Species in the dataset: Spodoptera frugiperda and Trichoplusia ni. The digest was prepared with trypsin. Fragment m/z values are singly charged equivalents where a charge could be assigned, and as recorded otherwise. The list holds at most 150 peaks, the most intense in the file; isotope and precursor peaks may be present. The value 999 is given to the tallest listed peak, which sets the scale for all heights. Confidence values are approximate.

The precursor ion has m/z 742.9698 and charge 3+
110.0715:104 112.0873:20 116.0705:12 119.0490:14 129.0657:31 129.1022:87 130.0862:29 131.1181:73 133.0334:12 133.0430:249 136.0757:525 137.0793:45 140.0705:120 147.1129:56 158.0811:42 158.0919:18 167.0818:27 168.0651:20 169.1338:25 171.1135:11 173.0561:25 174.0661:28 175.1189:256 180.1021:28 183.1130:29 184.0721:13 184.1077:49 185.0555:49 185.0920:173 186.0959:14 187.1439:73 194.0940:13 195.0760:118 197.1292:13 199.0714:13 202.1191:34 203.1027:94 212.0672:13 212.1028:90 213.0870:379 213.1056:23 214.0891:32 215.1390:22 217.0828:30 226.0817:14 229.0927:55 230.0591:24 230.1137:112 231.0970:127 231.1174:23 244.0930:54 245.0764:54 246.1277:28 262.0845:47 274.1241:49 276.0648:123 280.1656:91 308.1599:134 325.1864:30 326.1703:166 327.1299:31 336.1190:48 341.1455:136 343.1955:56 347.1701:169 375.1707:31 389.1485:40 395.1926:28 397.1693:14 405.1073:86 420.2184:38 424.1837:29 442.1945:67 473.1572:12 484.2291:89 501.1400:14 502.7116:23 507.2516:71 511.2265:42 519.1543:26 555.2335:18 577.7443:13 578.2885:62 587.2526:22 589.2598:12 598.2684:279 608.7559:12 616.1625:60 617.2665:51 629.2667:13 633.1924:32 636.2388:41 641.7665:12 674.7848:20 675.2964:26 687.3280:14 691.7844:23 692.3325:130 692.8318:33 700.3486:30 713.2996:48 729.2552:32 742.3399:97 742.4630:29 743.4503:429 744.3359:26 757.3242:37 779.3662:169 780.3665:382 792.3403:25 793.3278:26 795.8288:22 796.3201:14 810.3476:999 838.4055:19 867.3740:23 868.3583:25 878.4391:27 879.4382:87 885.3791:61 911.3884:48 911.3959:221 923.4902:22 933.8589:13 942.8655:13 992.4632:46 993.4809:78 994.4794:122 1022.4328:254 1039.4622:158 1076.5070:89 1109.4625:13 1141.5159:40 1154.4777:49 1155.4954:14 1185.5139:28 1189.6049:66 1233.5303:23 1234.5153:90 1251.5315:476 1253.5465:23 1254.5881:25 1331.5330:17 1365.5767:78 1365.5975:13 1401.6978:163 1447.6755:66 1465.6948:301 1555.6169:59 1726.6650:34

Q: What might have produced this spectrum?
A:
  ETLC[+57.0215]DENNPDQTPDNHGDR 0.99

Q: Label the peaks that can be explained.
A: y1 at 175.1189, y3 at 347.1701, y4 at 484.2291, y5 at 598.2684, y6 at 713.2996, y7 at 810.3476, y8 at 911.3959, y9 at 1039.4622, y10 at 1154.4777, y10²⁺ at 577.7443, y11 at 1251.5315, y12 at 1365.5767, b2 at 231.0970, y1-NH3 at 158.0919, y7-H2O at 792.3403, y7-NH3 at 793.3278, y7-NH3²⁺ at 397.1693, y9-NH3 at 1022.4328, y9-H2O²⁺ at 511.2265, y11-H2O at 1233.5303, y11-NH3 at 1234.5153, y11-H2O²⁺ at 617.2665, y12-NH3²⁺ at 674.7848, y14-H2O²⁺ at 795.8288, y14-NH3²⁺ at 796.3201, y16-NH3²⁺ at 933.8589, b2-H2O at 213.0870, b3-H2O at 326.1703, b15-NH3 at 1726.6650, a2 at 203.1027, GD internal at 173.0561, NP-CO internal at 184.1077, TL-CO internal at 187.1439, TL-H2O internal at 197.1292, QT-CO internal at 202.1191, NP internal at 212.1028, TL internal at 215.1390, DE-CO internal at 217.0828, EN-H2O internal at 226.0817, NN internal at 229.0927, QT internal at 230.1137, EN internal at 244.0930, DE internal at 245.0764, LC[+57.0215]-CO internal at 246.1277, LC[+57.0215] internal at 274.1241, C[+57.0215]D internal at 276.0648, NPD internal at 327.1299, PDQ internal at 341.1455, TLC[+57.0215] internal at 375.1707, LC[+57.0215]D internal at 389.1485, C[+57.0215]DE internal at 405.1073, PDQT internal at 442.1945, PDNHGD internal at 636.2388, imm H at 110.0715, imm R-NH3 at 112.0873, imm C(cam) at 133.0430, NP internal isotope at 213.1056, b2-H2O isotope at 214.0891, QT internal isotope at 231.1174

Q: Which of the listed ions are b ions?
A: b2.